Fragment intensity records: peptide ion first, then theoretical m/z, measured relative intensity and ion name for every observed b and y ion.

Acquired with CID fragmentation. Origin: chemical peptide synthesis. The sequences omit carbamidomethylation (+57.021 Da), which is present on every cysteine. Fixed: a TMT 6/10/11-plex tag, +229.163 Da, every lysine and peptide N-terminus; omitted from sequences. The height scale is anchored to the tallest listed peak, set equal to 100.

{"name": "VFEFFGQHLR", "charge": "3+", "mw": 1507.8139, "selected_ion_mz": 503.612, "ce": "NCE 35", "mzs": [610.34, 752.42, 605.35, 611.32, 379.21, 452.74, 425.26, 476.31, 757.41, 288.20, 305.67, 667.86, 553.32, 899.49, 175.12, 213.13, 956.51, 329.24, 1084.57, 904.48, 277.16, 590.80, 517.26], "intensities": [100, 97, 87, 59, 55, 47, 42, 32, 32, 20, 20, 19, 17, 11, 7, 7, 5, 4, 4, 3, 2, 2, 1], "label": ["y5", "b4", "b3", "b8(2+)", "y6(2+)", "y7(2+)", "y3", "b2", "y6", "y2", "y5(2+)", "b9(2+)", "y4", "b5", "y1", "y3(2+)", "b6", "b1", "b7", "y7", "y4(2+)", "y9(2+)", "y8(2+)"]}

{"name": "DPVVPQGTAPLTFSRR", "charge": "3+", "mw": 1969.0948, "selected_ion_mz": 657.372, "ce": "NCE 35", "mzs": [813.46, 640.39, 345.20, 898.50, 541.32, 438.76, 666.37, 876.51, 283.16, 474.27, 524.80, 553.31, 715.40, 865.50, 922.52, 947.54, 1094.60, 442.25, 617.34, 737.44, 764.93, 779.45, 1023.57, 1330.72], "intensities": [100, 47, 19, 16, 10, 9, 8, 8, 6, 4, 4, 4, 4, 3, 2, 2, 2, 1, 1, 1, 1, 1, 1, 1], "label": ["y15(2+)", "b4", "b1", "b15(2+)", "b3", "y7(2+)", "y5", "y7", "y4(2+)", "y8(2+)", "y9(2+)", "y10(2+)", "y13(2+)", "b6", "b7", "y8", "b9", "b2", "y11(2+)", "b5", "y14(2+)", "y6", "b8", "y12"]}

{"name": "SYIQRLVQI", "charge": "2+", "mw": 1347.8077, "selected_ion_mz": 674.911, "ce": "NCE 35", "mzs": [609.36, 545.33, 439.26, 593.35, 495.80, 480.27, 1032.62, 1089.66, 869.56, 721.41, 756.47, 317.20, 628.41, 877.51, 990.59, 260.16, 314.71, 359.23, 472.31, 516.81, 1217.72], "intensities": [100, 56, 38, 37, 29, 22, 22, 19, 18, 15, 14, 12, 12, 5, 5, 3, 3, 3, 2, 2, 2], "label": ["b8(2+)", "b7(2+)", "b5(2+)", "b3", "b6(2+)", "b2", "y8", "b7", "y7", "b4", "y6", "b1", "y5", "b5", "b6", "y2", "y5(2+)", "y3", "y4", "y8(2+)", "b8"]}

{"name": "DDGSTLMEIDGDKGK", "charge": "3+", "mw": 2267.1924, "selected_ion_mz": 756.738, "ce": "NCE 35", "mzs": [481.81, 395.78, 905.58, 1306.60, 460.22, 962.60, 1078.49, 1478.65, 725.90, 595.86, 705.33, 818.41, 345.20, 790.56, 1077.63, 376.28, 539.32, 660.38, 949.45, 433.30, 876.48, 918.46, 1191.58, 604.28, 832.97, 946.97, 782.44, 1190.71, 453.29, 517.25, 1319.76], "intensities": [100, 48, 34, 30, 22, 16, 13, 13, 12, 10, 8, 8, 6, 6, 6, 5, 5, 5, 5, 4, 4, 4, 4, 3, 3, 3, 2, 2, 1, 1, 1], "label": ["y5(2+)", "y3(2+)", "y4", "b10", "b2", "y5", "b8", "b12", "y9(2+)", "y7(2+)", "b5", "b6", "b1", "y3", "y6", "y1", "y6(2+)", "y8(2+)", "b7", "y2", "y12(2+)", "b13(2+)", "b9", "b4", "y11(2+)", "b14(2+)", "y10(2+)", "y7", "y4(2+)", "b3", "y8"]}

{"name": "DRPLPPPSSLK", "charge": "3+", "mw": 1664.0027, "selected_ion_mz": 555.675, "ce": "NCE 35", "mzs": [760.48, 453.27, 404.75, 429.27, 477.79, 857.53, 663.42, 356.22, 711.44, 660.91, 376.28, 576.39, 501.30, 534.34, 645.37, 954.58, 345.20, 489.36, 380.74, 545.32, 588.83, 299.68, 251.15, 1164.72, 598.35, 808.49, 1289.74, 188.64, 582.86, 1176.66], "intensities": [100, 77, 76, 75, 54, 46, 38, 35, 34, 30, 29, 28, 23, 21, 19, 19, 16, 16, 15, 13, 13, 9, 7, 5, 4, 4, 2, 1, 1, 1], "label": ["y5", "b6(2+)", "b5(2+)", "y6(2+)", "y7(2+)", "y6", "y4", "b4(2+)", "b4", "y10(2+)", "y1", "y3", "b2", "y8(2+)", "b10(2+)", "y7", "b1", "y2", "y5(2+)", "b8(2+)", "b9(2+)", "b3(2+)", "b2(2+)", "y9", "b3", "b5", "b10", "y1(2+)", "y9(2+)", "b9"]}

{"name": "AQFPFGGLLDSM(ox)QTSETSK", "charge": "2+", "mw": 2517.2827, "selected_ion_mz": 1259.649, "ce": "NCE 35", "mzs": [1275.69, 576.33, 1047.58, 1160.67, 1942.96, 429.27, 564.36, 780.43, 820.46, 881.48, 1358.63, 934.50, 877.48, 1009.54, 1243.60, 1471.71, 792.90, 1362.73, 1698.84, 693.40, 971.99, 463.31, 821.41, 1641.82, 376.28, 673.39, 1045.52, 1954.94, 1156.57, 1509.76, 1584.80, 1637.82, 1738.87, 1845.91, 1825.90], "intensities": [100, 42, 23, 22, 21, 19, 16, 15, 15, 14, 14, 13, 11, 10, 10, 9, 8, 8, 8, 7, 7, 6, 6, 5, 4, 4, 4, 4, 3, 3, 3, 3, 3, 2, 1], "label": ["b10", "b3", "b8", "b9", "y16", "b2", "y3", "y5", "b5", "y6", "y10", "b7", "b6", "y7", "y9", "y11", "y12(2+)", "b11", "y14", "y4", "y16(2+)", "y2", "y13(2+)", "y13", "y1", "b4", "y17(2+)", "b16", "y8", "b12", "y12", "b13", "b14", "y15", "b15"]}

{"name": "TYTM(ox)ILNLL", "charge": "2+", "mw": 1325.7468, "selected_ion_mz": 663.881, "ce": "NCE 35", "mzs": [855.45, 968.53, 1082.58, 245.19, 359.23, 472.31, 585.40, 742.36], "intensities": [100, 80, 80, 20, 20, 20, 20, 20], "label": ["b5", "b6", "b7", "y2", "y3", "y4", "y5", "b4"]}

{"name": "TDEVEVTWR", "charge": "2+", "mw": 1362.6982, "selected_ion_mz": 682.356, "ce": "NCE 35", "mzs": [803.40, 674.36, 446.24, 561.31, 918.47, 1003.51, 345.68, 902.47, 575.29, 789.43, 1033.49, 1189.59, 331.22, 462.25, 361.20, 690.36, 517.25, 459.74], "intensities": [100, 97, 86, 82, 78, 60, 59, 49, 44, 37, 17, 16, 14, 13, 11, 6, 4, 1], "label": ["b5", "b4", "b2", "y4", "y7", "b7", "y5(2+)", "b6", "b3", "y6", "y8", "b8", "b1", "y3", "y2", "y5", "y8(2+)", "y7(2+)"]}

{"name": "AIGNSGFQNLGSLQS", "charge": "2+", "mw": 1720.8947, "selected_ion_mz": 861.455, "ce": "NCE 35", "mzs": [1231.66, 1488.80, 1004.54, 1118.58, 876.48, 1375.72, 718.37, 1288.68, 414.29, 491.25, 604.33, 585.36, 672.39, 846.43, 1308.62, 301.21, 729.41, 1137.55, 347.19, 434.22, 1050.52, 471.31, 1421.70, 993.50, 1251.60], "intensities": [100, 62, 56, 44, 30, 30, 26, 25, 23, 19, 19, 17, 16, 14, 12, 9, 9, 8, 5, 5, 5, 4, 4, 3, 1], "label": ["b10", "b13", "b8", "b9", "b7", "b12", "y7", "b11", "b2", "y5", "y6", "b4", "b5", "y8", "y13", "b1", "b6", "y11", "y3", "y4", "y10", "b3", "y14", "y9", "y12"]}

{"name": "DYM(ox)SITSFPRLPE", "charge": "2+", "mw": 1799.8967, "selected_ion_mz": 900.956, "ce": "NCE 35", "mzs": [722.36, 345.20, 611.35, 827.43, 946.50, 758.42, 778.90, 845.45], "intensities": [100, 67, 67, 67, 67, 33, 33, 33], "label": ["b10(2+)", "b1", "y5", "b12(2+)", "y8", "y6", "b11(2+)", "y7"]}

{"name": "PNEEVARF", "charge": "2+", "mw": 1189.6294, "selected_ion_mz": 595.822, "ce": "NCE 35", "mzs": [513.28, 699.35, 798.42, 492.29, 869.46, 570.31, 621.34, 441.27, 750.38, 864.42, 393.22, 322.19, 327.22], "intensities": [100, 56, 37, 33, 29, 24, 20, 8, 4, 4, 3, 2, 2], "label": ["b7(2+)", "b4", "b5", "y4", "b6", "b3", "y5", "b2", "y6", "y7", "y3", "y2", "b1"]}